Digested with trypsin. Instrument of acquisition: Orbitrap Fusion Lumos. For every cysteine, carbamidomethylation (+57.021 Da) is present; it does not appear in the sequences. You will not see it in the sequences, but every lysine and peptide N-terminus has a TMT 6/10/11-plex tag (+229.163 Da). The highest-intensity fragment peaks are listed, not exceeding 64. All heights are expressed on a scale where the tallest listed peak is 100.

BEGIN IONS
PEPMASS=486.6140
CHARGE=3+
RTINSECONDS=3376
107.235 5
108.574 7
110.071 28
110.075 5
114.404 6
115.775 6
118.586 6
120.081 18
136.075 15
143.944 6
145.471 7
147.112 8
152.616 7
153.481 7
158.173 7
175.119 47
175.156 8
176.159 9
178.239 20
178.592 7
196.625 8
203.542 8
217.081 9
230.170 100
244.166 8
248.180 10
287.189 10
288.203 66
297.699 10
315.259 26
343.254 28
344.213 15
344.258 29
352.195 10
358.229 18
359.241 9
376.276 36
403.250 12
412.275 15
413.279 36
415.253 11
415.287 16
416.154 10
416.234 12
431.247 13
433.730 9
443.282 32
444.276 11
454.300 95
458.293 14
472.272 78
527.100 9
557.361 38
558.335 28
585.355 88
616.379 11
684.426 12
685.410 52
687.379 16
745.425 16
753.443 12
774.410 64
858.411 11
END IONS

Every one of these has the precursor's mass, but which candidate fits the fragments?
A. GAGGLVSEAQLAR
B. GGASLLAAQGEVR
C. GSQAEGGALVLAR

Selected: A, GAGGLVSEAQLAR.

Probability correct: 0.99
Ions assigned: 175.119: y1 | 230.170: whole tag | 287.189: b1 | 358.229: b2 | 359.241: y3 | 415.253: b3 | 444.276: a4 | 472.272: b4 | 557.361: a5 | 558.335: y5 | 585.355: b5 | 684.426: b6 | 687.379: y6 | 753.443: b7-H2O | 774.410: y7